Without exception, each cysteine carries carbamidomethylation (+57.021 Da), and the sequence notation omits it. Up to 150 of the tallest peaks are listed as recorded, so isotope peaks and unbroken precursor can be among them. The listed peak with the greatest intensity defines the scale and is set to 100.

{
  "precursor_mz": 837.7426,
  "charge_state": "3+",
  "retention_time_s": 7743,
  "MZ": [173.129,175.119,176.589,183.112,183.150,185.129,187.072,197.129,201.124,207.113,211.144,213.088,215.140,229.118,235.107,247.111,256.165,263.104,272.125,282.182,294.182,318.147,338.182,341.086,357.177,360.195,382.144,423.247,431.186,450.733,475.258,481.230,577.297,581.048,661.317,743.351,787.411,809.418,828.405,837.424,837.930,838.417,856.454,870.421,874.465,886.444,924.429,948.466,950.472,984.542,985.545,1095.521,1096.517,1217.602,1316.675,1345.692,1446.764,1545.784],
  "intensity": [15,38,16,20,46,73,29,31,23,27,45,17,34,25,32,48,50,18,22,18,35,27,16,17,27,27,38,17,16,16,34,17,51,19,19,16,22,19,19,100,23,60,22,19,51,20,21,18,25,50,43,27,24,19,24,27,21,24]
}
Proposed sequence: YAM[Oxidation]VVDDGVVTHLFIEEPGEFK
Certainty: highly likely, 90%
Molecular formula: C115H171N25O36S; Precursor mass error: +0.8 ppm; Explained intensity: 18%; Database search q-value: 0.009; Observed mass: 2510.206 Da; Order not fixed by the main ion series: Y1-A2, V4-V9, V10-T11, H12-L13, I15-E17, P18-E20, F21-K22
Fragment annotation: 294.18 is y2 +FK | 577.30 is y5 +PGE | 948.47 is y8 +IEE | 1095.52 is y9 +F | 1345.69 is y11 +HL | 1545.78 is y13 +VT | 235.11 is b2 +YA | 382.14 is b3 +M[Oxidation] | 207.11 is a2 | 1096.52 is y9 isotope

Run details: Sample origin: Cupriavidus metallidurans CH34. Sample conditions: medium: Tris-buffered mineral salt medium with sodium gluconate. The protease here was trypsin. For these measurements the instrument was Orbitrap Exploris 480 and fragmentation was done by HCD.